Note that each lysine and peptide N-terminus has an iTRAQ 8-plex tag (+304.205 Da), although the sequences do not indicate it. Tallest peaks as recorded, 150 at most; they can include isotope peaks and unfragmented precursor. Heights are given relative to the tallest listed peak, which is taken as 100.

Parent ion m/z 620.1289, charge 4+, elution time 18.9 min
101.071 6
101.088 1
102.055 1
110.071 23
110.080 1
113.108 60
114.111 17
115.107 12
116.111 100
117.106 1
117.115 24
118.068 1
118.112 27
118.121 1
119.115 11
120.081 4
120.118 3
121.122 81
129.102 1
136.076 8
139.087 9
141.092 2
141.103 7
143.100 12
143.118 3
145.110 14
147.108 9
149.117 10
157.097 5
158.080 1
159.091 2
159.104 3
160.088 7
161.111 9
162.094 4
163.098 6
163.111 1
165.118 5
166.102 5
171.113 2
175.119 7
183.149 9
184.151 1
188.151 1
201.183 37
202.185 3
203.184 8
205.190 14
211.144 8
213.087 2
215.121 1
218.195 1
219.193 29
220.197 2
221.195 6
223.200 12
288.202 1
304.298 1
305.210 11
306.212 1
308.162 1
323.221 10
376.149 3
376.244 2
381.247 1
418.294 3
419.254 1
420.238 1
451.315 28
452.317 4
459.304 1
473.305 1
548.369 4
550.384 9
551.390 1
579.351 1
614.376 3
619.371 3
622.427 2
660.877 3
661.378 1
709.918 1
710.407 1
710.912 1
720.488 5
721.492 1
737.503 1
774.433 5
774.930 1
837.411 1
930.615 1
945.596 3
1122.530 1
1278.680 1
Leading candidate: KAHPDYVQPLVAVK [0.99]
Monoisotopic mass: 2476.4934 Da
Explained intensity: 61%
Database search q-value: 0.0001
Protein match: Sodium/potassium-transporting ATPase subunit beta (A0A3Q1EAW8)
Protein positions: 310-323
Organism: Acanthochromis polyacanthus
Observed mass: 2476.486 Da
Peak labels: 451.315 y_1 +K, 550.384 y_2 +V, 720.488 y_4 +VA, 930.615 y_6 +PL, 737.503 b_1 +K, 945.596 b_3 +AH, 473.305 b_3++, 579.351 b_5++ +PD, 660.877 b_6++ +Y, 710.407 b_7++ +V, 774.433 b_8++ +Q, 709.918 y_10-NH3++, 376.149 internal-PDY, 381.247 internal-PLVA, 101.071 immonium Q, 110.071 immonium H, 136.076 immonium Y, 305.210 intact tag, 113.108 reporter, 114.111 reporter, 115.107 reporter, 116.111 reporter, 117.106 reporter, 117.115 reporter, 118.112 reporter, 118.121 reporter, 119.115 reporter, 120.118 reporter, 121.122 reporter, 306.212 intact tag M+1, 452.317 y_1 M+1, 551.390 y_2 M+1, 661.378 b_6++ M+1, 710.912 b_7++ M+1, 721.492 y_4 M+1, 774.930 b_8++ M+1

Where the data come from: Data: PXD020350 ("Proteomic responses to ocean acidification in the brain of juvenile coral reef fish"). Species sampled: Acanthochromis polyacanthus. The study examines how elevated CO2 (short-term, long-term developmental and inter-generational exposure) affects the brain proteome of 5-week-old juvenile spiny damselfish whose parents were either behaviourally sensitive or tolerant to elevated CO2. Pools of three brains per treatment and parental phenotype were labelled with iTRAQ 8-plex, giving two experiments (two family lines) each mixing four CO2 treatments for two parental phenotypes. The sample: material: whole brain; time: juvenile, 5 weeks old; extract: protein, tryptic peptides, SCX fractionated; mixed channels: control and elevated CO2 (short-term, long-term, inter-generational) for sensitive and tolerant parental phenotypes. Digestion: trypsin. Acquisition was done on Q Exactive HF.